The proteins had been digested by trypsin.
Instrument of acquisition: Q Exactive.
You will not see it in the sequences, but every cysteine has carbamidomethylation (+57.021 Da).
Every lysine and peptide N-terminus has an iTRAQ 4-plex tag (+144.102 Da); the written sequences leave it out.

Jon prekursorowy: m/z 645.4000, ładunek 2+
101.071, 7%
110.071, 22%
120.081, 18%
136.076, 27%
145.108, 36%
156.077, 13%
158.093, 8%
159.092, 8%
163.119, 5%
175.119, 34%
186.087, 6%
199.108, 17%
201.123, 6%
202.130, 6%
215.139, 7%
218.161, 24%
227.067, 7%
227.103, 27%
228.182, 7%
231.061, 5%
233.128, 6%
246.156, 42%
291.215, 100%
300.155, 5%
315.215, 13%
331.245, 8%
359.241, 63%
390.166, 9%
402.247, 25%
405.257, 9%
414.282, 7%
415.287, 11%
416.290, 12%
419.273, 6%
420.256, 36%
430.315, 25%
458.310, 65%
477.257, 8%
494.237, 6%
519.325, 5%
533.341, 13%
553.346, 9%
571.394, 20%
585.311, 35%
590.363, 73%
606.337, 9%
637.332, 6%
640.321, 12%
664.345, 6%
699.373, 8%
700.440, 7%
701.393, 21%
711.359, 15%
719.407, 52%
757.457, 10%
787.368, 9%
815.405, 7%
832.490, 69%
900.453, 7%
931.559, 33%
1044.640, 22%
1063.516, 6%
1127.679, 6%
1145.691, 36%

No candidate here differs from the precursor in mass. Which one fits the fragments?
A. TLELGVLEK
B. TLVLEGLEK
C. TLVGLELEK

B
b and y ions matched: 8 for A, 14 for B and 10 for C.

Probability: 99%
Fragment annotation: intact tag 145.11; a1 218.16; b1 246.16; y1 291.22; int(LEG) 300.16; a2 331.25; b2 359.24; y2-18 402.25; y2 420.26; a3 430.32; b3 458.31; y3 533.34; b4 571.39; y4 590.36; b5 700.44; y5-18 701.39; y5 719.41; b6 757.46; y6 832.49; y7 931.56; y8 1044.64